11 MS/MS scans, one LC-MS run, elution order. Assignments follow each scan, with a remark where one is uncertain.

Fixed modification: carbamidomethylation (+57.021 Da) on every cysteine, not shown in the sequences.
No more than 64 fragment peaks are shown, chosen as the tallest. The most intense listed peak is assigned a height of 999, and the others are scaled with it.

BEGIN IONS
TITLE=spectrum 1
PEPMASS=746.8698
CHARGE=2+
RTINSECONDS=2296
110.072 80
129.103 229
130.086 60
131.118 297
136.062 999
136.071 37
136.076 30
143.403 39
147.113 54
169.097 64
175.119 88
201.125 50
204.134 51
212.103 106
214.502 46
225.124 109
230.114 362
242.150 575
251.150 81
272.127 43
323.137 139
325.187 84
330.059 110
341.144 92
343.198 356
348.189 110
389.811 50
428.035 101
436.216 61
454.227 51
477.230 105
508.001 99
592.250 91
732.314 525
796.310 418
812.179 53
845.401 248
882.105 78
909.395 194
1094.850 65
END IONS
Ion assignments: 129.103 (y1-18), 130.086 (y1-17), 147.113 (y1), 204.134 (y2), 225.124 (b2-17), 242.150 (b2), 325.187 (b3-18), 343.198 (b3), 348.189 (y4), 454.227 (b4-17), 477.230 (y5), 592.250 (y6), 732.314 (y8-64), 796.310 (y8), 845.401 (y9-64), 909.395 (y9)
ID: IQTQLIGM(+15.99)DEGSGK, secure, 99%

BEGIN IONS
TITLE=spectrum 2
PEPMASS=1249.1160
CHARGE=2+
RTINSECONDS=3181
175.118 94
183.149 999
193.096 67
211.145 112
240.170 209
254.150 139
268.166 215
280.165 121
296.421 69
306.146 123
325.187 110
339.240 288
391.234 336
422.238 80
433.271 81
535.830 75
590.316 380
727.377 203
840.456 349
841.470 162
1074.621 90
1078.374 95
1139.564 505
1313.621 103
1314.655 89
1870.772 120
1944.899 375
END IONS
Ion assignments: 254.150 (b3), 268.166 (int GPI), 590.316 (y5), 727.377 (y6), 840.456 (y7), 1139.564 (y10), 1313.621 (y12), 1944.899 (y19)
ID: VGPISVGPSGGEFSSPSDLHDQLSK, probable, 90%

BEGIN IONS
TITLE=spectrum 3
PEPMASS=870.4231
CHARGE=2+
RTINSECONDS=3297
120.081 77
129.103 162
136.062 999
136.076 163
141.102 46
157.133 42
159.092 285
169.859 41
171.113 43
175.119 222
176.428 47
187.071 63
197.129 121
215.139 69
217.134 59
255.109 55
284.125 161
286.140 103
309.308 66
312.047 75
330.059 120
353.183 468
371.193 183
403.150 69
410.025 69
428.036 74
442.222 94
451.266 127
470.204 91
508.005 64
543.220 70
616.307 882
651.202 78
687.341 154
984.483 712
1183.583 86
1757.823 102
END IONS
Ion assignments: 129.103 (y1-18), 159.092 (Imm-W), 187.071 (int GE), 215.139 (a2), 284.125 (int PGE), 353.183 (b3-18), 371.193 (b3), 442.222 (b4), 470.204 (int PGEW), 616.307 (y5), 687.341 (y6), 984.483 (y9)
ID: ELQAWQPAEAPGEWK, probable, 90%

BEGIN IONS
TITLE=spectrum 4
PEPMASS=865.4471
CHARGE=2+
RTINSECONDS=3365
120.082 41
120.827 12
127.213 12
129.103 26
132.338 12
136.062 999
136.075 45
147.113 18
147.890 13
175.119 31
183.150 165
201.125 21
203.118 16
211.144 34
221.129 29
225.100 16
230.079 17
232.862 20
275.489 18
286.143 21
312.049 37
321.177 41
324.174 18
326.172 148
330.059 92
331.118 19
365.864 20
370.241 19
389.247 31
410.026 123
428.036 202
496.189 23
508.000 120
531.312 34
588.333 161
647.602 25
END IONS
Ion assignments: 129.103 (y1-18), 147.113 (y1), 286.143 (b3), 321.177 (y3), 531.312 (y5), 588.333 (y6)
ID: IGDPLDESTTLGPLSSK, probable, 90%

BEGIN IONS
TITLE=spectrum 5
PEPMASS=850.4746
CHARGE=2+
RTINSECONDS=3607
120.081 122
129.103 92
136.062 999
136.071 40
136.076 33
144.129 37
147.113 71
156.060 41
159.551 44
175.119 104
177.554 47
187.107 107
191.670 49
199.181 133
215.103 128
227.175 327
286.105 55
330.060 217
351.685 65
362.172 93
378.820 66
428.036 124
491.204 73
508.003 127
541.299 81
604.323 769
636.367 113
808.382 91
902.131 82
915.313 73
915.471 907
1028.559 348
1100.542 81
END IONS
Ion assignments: 175.119 (y1), 187.107 (int SV), 199.181 (a2), 215.103 (int VD), 227.175 (b2), 604.323 (y5), 915.471 (y8), 1028.559 (y9)
ID: ILATSSVIPVDGLCVR, probable, 90%

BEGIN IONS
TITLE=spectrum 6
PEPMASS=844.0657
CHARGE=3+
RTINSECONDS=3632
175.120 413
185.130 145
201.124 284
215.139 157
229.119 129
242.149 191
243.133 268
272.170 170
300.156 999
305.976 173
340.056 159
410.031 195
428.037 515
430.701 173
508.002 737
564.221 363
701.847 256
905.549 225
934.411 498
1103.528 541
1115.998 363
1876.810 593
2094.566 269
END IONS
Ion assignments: 175.120 (y1), 185.130 (b2), 201.124 (int LD-28), 229.119 (int LD), 242.149 (int LQ), 300.156 (b3), 564.221 (y4), 701.847 (y12^2), 934.411 (y8), 1876.810 (y16)
ID: ALDLQLDDEDRQAIAALDCNDR, probable, 90%

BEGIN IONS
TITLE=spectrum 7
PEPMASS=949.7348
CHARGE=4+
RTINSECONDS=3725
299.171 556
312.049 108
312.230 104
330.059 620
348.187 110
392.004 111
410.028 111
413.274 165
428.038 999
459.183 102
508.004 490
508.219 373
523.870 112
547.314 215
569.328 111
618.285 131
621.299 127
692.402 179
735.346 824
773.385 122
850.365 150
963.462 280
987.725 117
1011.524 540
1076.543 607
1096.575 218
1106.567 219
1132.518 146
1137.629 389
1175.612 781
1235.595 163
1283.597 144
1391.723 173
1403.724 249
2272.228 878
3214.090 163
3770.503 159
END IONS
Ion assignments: 312.230 (b3), 348.187 (y3), 413.274 (b4), 508.219 (y4), 621.299 (y5), 735.346 (y6), 850.365 (y7), 963.462 (y8), 1076.543 (y9), 1175.612 (y10), 1403.724 (y12)
ID: VLVTGGSGYIGSHTCVQLLQQGHEVVILDNLCNSK, probable, 90%

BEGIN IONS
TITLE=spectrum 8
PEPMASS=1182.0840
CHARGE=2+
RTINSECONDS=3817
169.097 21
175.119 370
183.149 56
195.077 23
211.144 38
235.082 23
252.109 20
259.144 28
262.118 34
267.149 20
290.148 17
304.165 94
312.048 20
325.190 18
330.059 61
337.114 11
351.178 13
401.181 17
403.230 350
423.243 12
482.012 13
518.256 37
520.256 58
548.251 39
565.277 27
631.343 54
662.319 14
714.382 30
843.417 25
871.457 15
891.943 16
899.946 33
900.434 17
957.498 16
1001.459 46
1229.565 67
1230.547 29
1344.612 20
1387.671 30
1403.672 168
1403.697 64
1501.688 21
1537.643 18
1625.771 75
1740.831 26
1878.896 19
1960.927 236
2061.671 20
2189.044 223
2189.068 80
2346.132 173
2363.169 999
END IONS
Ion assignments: 175.119 (y1), 183.149 (int PI-28), 211.144 (int PI), 262.118 (int FN), 290.148 (y2), 304.165 (b3), 403.230 (y3), 518.256 (y4), 548.251 (b5-17), 565.277 (b5), 631.343 (y5), 871.457 (y7-17), 899.946 (y16^2), 1403.672 (y12), 1960.927 (b18), 2189.044 (b20), 2189.068 (y19-18), 2363.169 (precursor)
ID: VGFFNPIANGAEEETRLDLDR, probable, 90%

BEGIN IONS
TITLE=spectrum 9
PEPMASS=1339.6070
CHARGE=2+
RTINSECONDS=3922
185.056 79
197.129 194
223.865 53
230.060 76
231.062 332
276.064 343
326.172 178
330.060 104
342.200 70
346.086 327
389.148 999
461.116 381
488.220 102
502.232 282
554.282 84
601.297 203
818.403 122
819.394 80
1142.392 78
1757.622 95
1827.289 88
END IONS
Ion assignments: 197.129 (int PV), 231.062 (y2-18), 276.064 (b2), 326.172 (int PVE), 342.200 (int DLL), 346.086 (y3-18), 389.148 (b3), 461.116 (y4-18), 502.232 (b4), 554.282 (int PVELD), 601.297 (b5)
ID: CDLLVLKPEAYQTPVELDDDDDD, uncertain, 60%

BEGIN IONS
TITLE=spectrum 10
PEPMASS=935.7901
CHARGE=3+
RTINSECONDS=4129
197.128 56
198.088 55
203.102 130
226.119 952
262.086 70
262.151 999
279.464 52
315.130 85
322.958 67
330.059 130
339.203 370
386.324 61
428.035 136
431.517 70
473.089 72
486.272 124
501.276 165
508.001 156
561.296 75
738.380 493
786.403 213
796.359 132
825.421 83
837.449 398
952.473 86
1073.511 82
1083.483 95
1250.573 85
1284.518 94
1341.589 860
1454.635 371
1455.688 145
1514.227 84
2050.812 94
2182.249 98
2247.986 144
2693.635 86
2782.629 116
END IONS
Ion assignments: 197.128 (int VP), 203.102 (b2), 226.119 (int PQ), 262.151 (y2), 315.130 (int DAQ), 339.203 (int PQI), 486.272 (int PQIF), 561.296 (y5), 796.359 (y14^2), 837.449 (y7), 952.473 (y8), 1083.483 (y19^2), 1341.589 (y12), 1454.635 (y13)
ID: TTVPQIFIDAQHIGGCDDLYALDSR, probable, 90%

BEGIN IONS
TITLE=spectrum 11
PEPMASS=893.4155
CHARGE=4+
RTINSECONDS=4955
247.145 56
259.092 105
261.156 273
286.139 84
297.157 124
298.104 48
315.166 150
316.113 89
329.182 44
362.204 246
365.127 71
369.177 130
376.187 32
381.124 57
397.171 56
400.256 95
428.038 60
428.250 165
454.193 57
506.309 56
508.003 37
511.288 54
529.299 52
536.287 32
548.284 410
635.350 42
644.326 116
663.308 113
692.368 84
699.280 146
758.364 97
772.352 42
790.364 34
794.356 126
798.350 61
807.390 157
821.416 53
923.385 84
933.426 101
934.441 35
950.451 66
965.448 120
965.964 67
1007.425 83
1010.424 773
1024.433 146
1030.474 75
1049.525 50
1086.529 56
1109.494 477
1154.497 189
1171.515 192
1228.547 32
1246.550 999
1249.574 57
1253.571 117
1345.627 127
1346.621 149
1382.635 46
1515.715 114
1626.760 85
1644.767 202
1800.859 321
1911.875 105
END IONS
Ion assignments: 247.145 (int FV), 259.092 (int EE), 261.156 (y2), 286.139 (int EGV), 297.157 (b3-18), 298.104 (int EEG-18), 315.166 (b3), 316.113 (int EEG), 329.182 (int TNL), 362.204 (y3), 365.127 (int GCF), 376.187 (int FVE), 381.124 (int YGC), 400.256 (a4), 428.250 (b4), 511.288 (b5-18), 529.299 (b5), 548.284 (y4), 644.326 (b6), 663.308 (y5), 758.364 (y13^2), 790.364 (b7-17), 794.356 (y6), 807.390 (b7), 923.385 (y7), 965.448 (y17^2), 1007.425 (b9-17), 1010.424 (y8), 1024.433 (b9), 1086.529 (y19^2), 1109.494 (y9), 1171.515 (b10), 1228.547 (y10-18), 1246.550 (y10), 1345.627 (y11), 1346.621 (y11 M+1), 1382.635 (y24^2), 1515.715 (y13), 1626.760 (y14-18), 1644.767 (y14), 1800.859 (y16), 1911.875 (y17-18)
ID: VTNLTDYGCFVEIEEGVEGLVHVSEMDWTNK, secure, 99%

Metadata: Phosphopeptide enrichment by HAMMOC; proteomics LC-MS/MS processed with MaxQuant. The peptides result from digestion with trypsin.